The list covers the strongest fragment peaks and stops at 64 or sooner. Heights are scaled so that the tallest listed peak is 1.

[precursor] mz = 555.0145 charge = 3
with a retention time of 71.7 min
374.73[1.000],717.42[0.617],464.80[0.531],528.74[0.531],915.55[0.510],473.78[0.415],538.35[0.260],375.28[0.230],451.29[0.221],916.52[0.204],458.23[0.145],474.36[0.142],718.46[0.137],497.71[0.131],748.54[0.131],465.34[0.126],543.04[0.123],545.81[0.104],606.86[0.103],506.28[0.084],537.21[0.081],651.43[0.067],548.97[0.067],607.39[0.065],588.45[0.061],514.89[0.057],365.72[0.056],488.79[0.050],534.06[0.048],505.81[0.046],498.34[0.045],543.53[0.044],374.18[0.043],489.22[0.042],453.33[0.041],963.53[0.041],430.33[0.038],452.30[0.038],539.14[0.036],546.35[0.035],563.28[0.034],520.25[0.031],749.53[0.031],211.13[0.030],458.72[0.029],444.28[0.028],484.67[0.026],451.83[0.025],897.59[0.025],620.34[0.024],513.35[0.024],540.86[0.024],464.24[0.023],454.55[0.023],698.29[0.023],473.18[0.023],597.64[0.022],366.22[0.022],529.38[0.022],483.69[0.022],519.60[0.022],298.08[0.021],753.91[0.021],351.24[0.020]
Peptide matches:
  (+304.21)-IAVEPTPLSK(+304.21), 99%
Mods: a TMTpro tag on the N-terminus and a TMTpro tag on K10
Formula: C64[13C]14H133N13[15N]4O21
Calculated monoisotopic mass: 1662.0213 Da
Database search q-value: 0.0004
Protein: Large ribosomal subunit protein uL23 (rplW, A0A291QEF4)
Location: 33-42
Species: Streptomyces formicae
Order not shown by the fragments: I1-V3, P5-T6
Fragment matches: 374.73 = y_4++, 451.29 = y_1, 458.23 = b_6++, 464.80 = y_6-H2O++, 473.78 = y_6++, 497.71 = b_7-H2O++, 538.35 = y_2, 588.45 = b_3, 606.86 = b_9++, 651.43 = y_3, 717.42 = b_4, 718.46 = b_4 isotope, 748.54 = y_4, 749.53 = y_4 isotope, 915.55 = b_6, 916.52 = b_6 isotope

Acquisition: This sample is of Streptomyces formicae origin. The sample: material: whole-cell biomass; medium: SFM agar; time: 5 days growth. The digestion used trypsin. Mass spectrometer Orbitrap Eclipse, fragmentation CID. Fragment m/z values are accurate only to about 0.5.